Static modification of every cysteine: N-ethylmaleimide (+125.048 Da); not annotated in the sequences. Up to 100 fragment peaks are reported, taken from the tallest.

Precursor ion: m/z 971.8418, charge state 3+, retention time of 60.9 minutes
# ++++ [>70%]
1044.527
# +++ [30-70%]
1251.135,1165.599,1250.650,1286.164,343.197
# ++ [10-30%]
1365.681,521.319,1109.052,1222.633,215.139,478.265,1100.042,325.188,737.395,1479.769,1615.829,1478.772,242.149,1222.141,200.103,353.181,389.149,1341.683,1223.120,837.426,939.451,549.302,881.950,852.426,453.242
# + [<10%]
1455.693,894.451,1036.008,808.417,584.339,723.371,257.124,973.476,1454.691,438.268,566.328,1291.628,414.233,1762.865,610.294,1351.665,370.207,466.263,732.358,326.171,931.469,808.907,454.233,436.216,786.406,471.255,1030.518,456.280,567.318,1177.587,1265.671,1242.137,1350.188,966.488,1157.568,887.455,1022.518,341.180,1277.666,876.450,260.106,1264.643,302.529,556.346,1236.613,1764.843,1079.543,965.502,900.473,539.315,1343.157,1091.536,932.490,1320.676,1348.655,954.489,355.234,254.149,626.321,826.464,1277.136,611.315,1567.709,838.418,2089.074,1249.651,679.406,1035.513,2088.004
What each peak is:
| m/z | ion |
|---|---|
| 521.319 | y4 |
| 737.395 | y6 |
| 852.426 | y7 |
| 939.451 | y8 |
| 626.321 | y11++ |
| 1365.681 | y12 |
| 1478.772 | y13 |
| 1615.829 | y14 |
| 808.417 | y14++ |
| 1762.865 | y15 |
| 881.950 | y15++ |
| 931.469 | y16++ |
| 1044.527 | y18++ |
| 1109.052 | y19++ |
| 1165.599 | y20++ |
| 1222.141 | y21++ |
| 1250.650 | y22++ |
| 1286.164 | y23++ |
| 1350.188 | y24++ |
| 215.139 | b2 |
| 343.197 | b3 |
| 414.233 | b4 |
| 471.255 | b5 |
| 584.339 | b6 |
| 826.464 | b8 |
| 1348.655 | y12-NH3 |
| 1035.513 | y18-H2O++ |
| 1036.008 | y18-NH3++ |
| 1100.042 | y19-H2O++ |
| 1242.137 | y22-NH3++ |
| 1277.136 | y23-H2O++ |
| 1277.666 | y23-NH3++ |
| 1341.683 | y24-NH3++ |
| 325.188 | b3-H2O |
| 326.171 | b3-NH3 |
| 453.242 | b5-H2O |
| 454.233 | b5-NH3 |
| 566.328 | b6-H2O |
| 567.318 | b6-NH3 |
| 679.406 | b7-H2O |
| 556.346 | a6 |
| 200.103 | QA internal |
| 242.149 | LQ internal |
| 257.124 | QAG internal |
| 355.234 | AGLL internal |
| 370.207 | LQAG internal |
| 610.294 | PEVFH internal |
| 1222.633 | y21++ isotope |
| 1479.769 | y13 isotope |
Ranked matches: {"TLQAGLLEPEVFHLNPSKSDTDAFKR": "99%"}
Modifications: none
Molecular formula: C130H205N35O41
Monoisotopic mass: 2912.5032 Da
Cleavages seen: 17 of 25
From protein: Carnitine O-palmitoyltransferase 2, mitochondrial (Cpt2, P18886)
Residues: 165-190
Observed mass: 2912.504 Da
Order not shown by the fragments: T1-L2, P9-E10, P16-K18, T21-D22, A23-R26

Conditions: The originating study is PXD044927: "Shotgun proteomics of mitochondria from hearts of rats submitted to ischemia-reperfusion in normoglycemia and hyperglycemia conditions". Sample from Rattus norvegicus. Study of how hyperglycemia affects heart sensitivity to ischemia-reperfusion. Isolated rat hearts were perfused ex vivo with normoglycemic or hyperglycemic Krebs-Henseleit buffer and submitted to ischemia-reperfusion, and cardiac mitochondria were analysed by label-free shotgun proteomics. Sample details: material: cardiac mitochondria; treatment: ex vivo ischemia-reperfusion; medium: hyperglycemic Krebs-Henseleit buffer. The peptides result from digestion with trypsin. Which instrument? Q Exactive HF.